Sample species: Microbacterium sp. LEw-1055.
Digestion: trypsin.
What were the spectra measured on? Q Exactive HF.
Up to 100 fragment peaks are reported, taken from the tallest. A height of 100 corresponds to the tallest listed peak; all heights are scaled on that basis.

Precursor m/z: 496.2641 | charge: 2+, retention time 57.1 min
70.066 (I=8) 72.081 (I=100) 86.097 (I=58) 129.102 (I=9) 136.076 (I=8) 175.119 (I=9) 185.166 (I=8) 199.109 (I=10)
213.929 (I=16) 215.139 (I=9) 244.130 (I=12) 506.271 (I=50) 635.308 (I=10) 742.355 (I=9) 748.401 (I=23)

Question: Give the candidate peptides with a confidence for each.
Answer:
1) SGVIEPFSR 0.99

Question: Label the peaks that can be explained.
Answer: 175.12 (y1); 506.27 (y4); 635.31 (y5); 748.40 (y6); 244.13 (b3); 70.07 (imm P); 72.08 (imm V); 86.10 (imm L/I)

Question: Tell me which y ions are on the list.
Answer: y1, y4, y5 and y6.

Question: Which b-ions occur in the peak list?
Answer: b3.

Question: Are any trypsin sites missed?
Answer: Count: 0.